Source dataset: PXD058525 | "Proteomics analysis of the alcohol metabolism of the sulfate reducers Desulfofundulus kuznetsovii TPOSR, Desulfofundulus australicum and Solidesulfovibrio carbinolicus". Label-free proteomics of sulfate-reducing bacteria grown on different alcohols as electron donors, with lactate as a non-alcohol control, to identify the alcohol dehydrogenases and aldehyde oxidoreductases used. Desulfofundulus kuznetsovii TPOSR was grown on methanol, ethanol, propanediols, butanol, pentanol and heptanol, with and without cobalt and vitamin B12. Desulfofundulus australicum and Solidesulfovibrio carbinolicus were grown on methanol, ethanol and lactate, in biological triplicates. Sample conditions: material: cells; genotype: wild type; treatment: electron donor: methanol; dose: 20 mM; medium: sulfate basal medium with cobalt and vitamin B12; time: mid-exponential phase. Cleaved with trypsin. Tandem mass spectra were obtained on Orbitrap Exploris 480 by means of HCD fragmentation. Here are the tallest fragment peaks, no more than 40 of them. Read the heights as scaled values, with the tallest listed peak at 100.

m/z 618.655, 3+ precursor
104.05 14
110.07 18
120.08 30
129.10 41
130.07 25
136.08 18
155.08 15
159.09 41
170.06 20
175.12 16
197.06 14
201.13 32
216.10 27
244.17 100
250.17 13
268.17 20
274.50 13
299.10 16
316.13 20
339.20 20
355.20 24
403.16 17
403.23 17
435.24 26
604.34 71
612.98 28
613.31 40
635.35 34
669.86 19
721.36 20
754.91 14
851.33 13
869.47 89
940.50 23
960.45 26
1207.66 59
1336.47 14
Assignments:
ion	m/z
y1 +R	175.12
y5	635.35
y7 +PH	869.47
y7(2+)	435.24
y8 +A	940.50
y11 +PGL	1207.66
y11(2+)	604.34
y12(2+) +M	669.86
b2 +WE	316.13
b3 +S	403.16
prec-17(3+)	612.98
PG internal	155.08
SL internal	201.13
PGL internal	268.17
PGLA internal	339.20
Imm-M	104.05
Imm-H	110.07
Imm-F	120.08
Imm-W	159.09
prec-17(3+) iso1	613.31
Interpretation: WESLMPGLAPHLEAFR (near certain)
Calculated monoisotopic mass: 1852.9294 Da
Explained intensity: 60%
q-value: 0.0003
Source protein: Phosphate uptake regulator PhoU (C3Y92_08255, A0A4P6HJ59)
Location: 278-293
Residues whose order the peaks leave open: W1-E2, P6-L8, P10-H11, L12-F15